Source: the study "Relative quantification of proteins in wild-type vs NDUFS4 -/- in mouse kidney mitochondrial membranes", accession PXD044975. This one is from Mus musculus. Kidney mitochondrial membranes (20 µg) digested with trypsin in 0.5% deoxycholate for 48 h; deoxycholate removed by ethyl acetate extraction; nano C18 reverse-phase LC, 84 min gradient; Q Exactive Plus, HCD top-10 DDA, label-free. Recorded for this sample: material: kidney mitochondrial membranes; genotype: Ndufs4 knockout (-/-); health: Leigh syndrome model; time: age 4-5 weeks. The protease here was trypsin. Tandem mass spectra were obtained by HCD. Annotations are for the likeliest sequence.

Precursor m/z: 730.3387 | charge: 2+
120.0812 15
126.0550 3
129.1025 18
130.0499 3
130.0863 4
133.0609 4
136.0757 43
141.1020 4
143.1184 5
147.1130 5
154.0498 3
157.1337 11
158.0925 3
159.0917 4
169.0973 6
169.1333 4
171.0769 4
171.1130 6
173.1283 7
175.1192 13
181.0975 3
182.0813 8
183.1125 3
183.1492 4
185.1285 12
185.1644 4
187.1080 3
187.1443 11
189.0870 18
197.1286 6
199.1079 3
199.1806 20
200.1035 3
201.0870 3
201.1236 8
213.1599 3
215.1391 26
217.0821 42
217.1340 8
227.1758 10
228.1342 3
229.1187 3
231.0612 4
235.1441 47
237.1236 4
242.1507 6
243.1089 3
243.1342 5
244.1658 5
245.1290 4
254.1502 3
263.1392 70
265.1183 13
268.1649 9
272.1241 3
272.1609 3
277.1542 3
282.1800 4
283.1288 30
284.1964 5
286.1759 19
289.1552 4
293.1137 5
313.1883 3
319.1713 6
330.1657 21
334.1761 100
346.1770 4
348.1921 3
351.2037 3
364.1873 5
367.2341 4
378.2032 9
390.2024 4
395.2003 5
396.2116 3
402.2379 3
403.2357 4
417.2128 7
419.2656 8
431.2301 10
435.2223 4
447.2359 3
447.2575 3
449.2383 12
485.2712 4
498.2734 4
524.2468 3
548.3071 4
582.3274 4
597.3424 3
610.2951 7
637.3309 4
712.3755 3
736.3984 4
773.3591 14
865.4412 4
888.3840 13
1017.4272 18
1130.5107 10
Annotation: 136.0757 = imm Y, 158.0925 = y1-NH3+, 175.1192 = y1+, 189.0870 = a2+, 217.0821 = b2+, 319.1713 = y3+, 330.1657 = b3+, 447.2359 = y4+, 610.2951 = y5+, 773.3591 = y6+, 888.3840 = y7+, 1017.4272 = y8+, 1130.5107 = y9+
Candidate peptides:
  SELLEDYYQSGR [99%]
Elemental formula: C63H94N16O24
Precursor error: +0.1 ppm
Explained intensity: 22%
Bonds covered: 9 of 11
Taxon: Mus musculus
Precursor neutral mass: 1458.663 Da
Residues whose order the peaks leave open: S1-E2, S10-G11